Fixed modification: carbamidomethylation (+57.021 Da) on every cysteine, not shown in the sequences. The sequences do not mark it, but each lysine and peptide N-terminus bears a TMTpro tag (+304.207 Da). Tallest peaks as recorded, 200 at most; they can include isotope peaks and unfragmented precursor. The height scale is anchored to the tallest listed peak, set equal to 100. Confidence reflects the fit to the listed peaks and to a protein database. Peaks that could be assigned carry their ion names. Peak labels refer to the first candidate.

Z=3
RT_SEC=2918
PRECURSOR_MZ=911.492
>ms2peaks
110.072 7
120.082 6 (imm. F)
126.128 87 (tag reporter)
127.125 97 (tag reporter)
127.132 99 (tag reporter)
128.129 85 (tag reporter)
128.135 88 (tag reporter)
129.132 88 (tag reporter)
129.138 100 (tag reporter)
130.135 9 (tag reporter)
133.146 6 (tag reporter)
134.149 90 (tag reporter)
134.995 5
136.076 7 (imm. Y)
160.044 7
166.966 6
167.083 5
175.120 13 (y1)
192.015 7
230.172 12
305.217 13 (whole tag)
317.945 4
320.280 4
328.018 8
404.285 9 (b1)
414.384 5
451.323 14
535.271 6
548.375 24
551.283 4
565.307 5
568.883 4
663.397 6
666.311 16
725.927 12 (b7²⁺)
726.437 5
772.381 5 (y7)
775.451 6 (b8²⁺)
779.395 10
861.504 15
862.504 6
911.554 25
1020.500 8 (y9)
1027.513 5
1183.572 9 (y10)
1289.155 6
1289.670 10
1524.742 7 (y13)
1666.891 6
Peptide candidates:
#1 VQKEDIEVYFTGPGWEAR [90%]
Modifications: only the fixed ones
Formula: C113[13C]14H192N26[15N]4O36
Calculated monoisotopic mass: 2731.4467 Da
Matched intensity: 78%
Backbone bonds with an ion: 7 of 17
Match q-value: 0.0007
From protein: Transcription factor p65 (Rela, Q04207)
Location: 219-236
Precursor neutral mass: 2731.454 Da

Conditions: Sample from Mus musculus. Recorded for this sample: material: medial prefrontal cortex. The proteins were cleaved with trypsin. The mass spectrometer was Orbitrap Fusion Lumos.